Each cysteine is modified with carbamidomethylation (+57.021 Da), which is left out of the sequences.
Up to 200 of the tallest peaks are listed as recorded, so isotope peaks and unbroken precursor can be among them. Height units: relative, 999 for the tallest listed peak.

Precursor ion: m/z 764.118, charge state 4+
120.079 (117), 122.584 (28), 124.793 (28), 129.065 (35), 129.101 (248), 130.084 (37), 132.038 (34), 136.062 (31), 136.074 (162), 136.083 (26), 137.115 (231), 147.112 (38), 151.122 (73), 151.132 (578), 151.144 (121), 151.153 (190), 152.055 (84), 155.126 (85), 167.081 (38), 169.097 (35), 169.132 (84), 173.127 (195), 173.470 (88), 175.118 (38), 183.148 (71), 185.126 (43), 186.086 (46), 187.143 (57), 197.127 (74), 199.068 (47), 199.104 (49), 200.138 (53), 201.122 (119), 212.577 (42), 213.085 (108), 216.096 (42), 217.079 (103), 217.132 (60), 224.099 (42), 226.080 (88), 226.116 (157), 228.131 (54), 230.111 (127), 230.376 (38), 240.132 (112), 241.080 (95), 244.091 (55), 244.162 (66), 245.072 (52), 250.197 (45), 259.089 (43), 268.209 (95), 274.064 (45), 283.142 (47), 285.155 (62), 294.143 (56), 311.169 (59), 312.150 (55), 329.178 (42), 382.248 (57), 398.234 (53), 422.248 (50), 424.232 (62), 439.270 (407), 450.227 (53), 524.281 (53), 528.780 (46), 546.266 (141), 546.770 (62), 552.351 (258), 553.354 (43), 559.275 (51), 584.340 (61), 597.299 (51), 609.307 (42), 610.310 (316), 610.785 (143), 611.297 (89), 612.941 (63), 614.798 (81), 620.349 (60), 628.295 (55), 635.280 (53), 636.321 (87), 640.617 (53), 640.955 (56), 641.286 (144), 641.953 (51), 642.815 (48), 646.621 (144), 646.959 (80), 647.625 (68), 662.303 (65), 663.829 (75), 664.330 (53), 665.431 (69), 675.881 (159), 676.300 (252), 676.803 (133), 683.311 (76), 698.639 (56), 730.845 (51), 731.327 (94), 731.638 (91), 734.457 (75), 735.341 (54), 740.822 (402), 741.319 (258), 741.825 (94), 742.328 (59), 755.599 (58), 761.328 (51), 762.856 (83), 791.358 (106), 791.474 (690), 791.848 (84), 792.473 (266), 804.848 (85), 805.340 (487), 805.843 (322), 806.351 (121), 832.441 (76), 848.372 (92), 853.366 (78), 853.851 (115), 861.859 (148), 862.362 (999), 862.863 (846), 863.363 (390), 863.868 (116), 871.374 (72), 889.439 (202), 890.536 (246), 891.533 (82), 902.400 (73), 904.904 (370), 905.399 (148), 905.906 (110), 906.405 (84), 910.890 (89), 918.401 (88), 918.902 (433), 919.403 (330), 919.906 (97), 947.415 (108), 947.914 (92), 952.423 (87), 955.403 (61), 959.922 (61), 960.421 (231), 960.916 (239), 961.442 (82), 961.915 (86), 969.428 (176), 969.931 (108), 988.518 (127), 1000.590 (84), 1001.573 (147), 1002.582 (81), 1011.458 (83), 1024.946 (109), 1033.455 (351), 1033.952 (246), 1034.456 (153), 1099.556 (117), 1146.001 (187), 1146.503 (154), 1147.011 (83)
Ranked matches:
1. R[+10.0083]ITNDAR[+10.0083]EDEMEENLTQVGS[+79.9663]ILGNLK[+8.0142]: 99%
Modifications: a heavy SILAC label on R1, a heavy SILAC label on R7, phosphorylation on S20 and a heavy SILAC label on K26 | Molecular formula: C103[13C]18H206N27[15N]10O49PS | Monoisotopic mass: 3052.4531 Da | Intensity explained: 61% | From protein: Synaptosomal-associated protein 23 (SNAP23, O00161) | Position in protein: 142-167 | Species: Homo sapiens | Observed mass: 3052.443 Da
Peak annotations: y1-H2O = 137.115, y1 = 155.126, int. NL-CO = 200.138, int. TN = 216.096, int. ED-CO = 217.079, int. EN-H2O = 226.080, int. NL = 228.131, int. TQ = 230.111, int. EE-H2O = 241.080, int. EN = 244.091, int. ED = 245.072, y2-H2O = 250.197, int. EE = 259.089, y2 = 268.209, int. QVG = 285.155, int. ITN-H2O = 311.169, int. ITN = 329.178, y3 = 382.248, int. ILGN = 398.234, y4-NH3 = 422.248, b7²⁺ = 424.232, y4 = 439.270, b9²⁺ = 546.266, b9²⁺ 13C = 546.770, y5 = 552.351, y5 13C = 553.354, y11²⁺ = 609.307, b5 = 610.310, b10²⁺ = 610.785, b10²⁺ 13C = 611.297, b15³⁺ = 612.941, b16³⁺ = 646.621, b16³⁺ 13C = 646.959, y6 = 665.431, b11²⁺ = 676.300, b11²⁺ 13C = 676.803, y7-H3PO4 = 734.457, b12²⁺ = 740.822, b12²⁺ 13C = 741.319, b12²⁺ 13C2 = 741.825, b12²⁺ 13C3 = 742.328, y8-H3PO4 = 791.474, y8-H3PO4 13C = 792.473, b13²⁺ = 805.340, b13²⁺ 13C = 805.843, b13²⁺ 13C2 = 806.351, y7 = 832.441, b14-H2O²⁺ = 853.366, b14-NH3²⁺ = 853.851, b14²⁺ = 862.362, b14²⁺ 13C = 862.863, b14²⁺ 13C2 = 863.363, b14²⁺ 13C3 = 863.868, y8 = 889.439, y9-H3PO4 = 890.536, y9-H3PO4 13C = 891.533, b15²⁺ = 918.902, b15²⁺ 13C = 919.403, b15²⁺ 13C2 = 919.906, b16-H2O²⁺ = 960.421, b16-H2O²⁺ 13C = 960.916, b16²⁺ = 969.428, b16²⁺ 13C = 969.931, y9 = 988.518, b17-NH3²⁺ = 1024.946, b17²⁺ = 1033.455, b17²⁺ 13C = 1033.952, b17²⁺ 13C2 = 1034.456, y10-NH3 = 1099.556, b20-H3PO4²⁺ = 1146.001, b20-H3PO4²⁺ 13C = 1146.503, b20-H3PO4²⁺ 13C2 = 1147.011

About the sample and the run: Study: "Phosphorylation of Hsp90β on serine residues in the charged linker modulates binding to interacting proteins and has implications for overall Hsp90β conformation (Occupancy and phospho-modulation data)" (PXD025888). Organism: Homo sapiens. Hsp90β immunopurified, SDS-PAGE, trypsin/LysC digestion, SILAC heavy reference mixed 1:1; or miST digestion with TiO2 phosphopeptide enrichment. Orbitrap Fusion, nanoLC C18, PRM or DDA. These spectra were measured on Orbitrap Fusion.